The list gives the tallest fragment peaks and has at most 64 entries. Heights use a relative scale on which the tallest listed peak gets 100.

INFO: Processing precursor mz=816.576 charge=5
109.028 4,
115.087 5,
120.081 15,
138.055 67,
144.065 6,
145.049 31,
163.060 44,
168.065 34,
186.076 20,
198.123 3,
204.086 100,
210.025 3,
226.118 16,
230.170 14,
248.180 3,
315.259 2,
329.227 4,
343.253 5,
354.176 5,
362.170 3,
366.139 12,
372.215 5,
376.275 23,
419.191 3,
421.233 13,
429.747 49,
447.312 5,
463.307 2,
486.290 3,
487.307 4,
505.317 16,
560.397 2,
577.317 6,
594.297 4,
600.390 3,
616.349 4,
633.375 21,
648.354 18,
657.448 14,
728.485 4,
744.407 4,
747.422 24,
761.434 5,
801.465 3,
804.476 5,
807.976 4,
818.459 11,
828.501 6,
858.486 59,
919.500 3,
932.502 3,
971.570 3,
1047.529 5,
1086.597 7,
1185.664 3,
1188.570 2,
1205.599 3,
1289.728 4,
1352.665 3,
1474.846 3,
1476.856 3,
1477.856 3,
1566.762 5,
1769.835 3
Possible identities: unknown
Measured neutral mass: 4077.844 Da

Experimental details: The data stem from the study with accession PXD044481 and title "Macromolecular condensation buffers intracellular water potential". The sample was prepared from Mus musculus. Lysis in urea, Lys-C/trypsin digestion, TMT10plex labelling, pooled, basic pH reverse-phase fractionation into 18 fractions, nanoLC-MS/MS on Q Exactive Plus, data-dependent acquisition. Conditions of this sample: material: primary lung fibroblasts; tmt channels: control, hypoosmotic, hyperosmotic, low temperature, high temperature (duplicates) mixed in one run. The sample was digested using trypsin. Ions fragmented via HCD.